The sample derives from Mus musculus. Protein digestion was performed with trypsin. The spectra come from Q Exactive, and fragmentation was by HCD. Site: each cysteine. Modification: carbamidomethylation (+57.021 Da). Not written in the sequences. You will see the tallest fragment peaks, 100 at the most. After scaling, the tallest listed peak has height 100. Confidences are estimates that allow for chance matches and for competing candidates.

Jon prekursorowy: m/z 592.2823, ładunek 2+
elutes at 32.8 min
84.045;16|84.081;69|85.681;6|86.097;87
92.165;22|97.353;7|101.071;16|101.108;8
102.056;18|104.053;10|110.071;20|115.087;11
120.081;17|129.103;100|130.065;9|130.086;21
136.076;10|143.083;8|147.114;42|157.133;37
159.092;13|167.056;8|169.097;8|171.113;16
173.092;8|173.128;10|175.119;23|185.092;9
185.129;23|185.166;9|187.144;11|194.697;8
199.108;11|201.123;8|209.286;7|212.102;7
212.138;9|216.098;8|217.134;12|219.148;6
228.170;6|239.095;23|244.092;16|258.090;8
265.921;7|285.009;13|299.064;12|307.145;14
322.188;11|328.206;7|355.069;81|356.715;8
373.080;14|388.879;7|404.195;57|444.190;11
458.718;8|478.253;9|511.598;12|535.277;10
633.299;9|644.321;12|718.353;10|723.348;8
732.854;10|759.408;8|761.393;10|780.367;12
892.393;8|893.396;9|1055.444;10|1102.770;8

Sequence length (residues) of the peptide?
Peptide length = 9 residues.

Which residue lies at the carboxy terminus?
Lysine, K.

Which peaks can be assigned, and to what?
y1 +K = 147.114, y2 +C = 307.145, y3 +P = 404.195, y7 = 892.393, y8 +Y = 1055.444, b6 = 780.367, y1-H2O = 129.103, y1-NH3 = 130.086, a1 = 101.108, imm E-H2O = 84.045, imm K-NH3 = 84.081, imm L/I = 86.097, imm E = 102.056, imm M = 104.053, imm Y = 136.076, y7 isotope = 893.396

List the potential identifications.
KYMELDPCK, probability 99%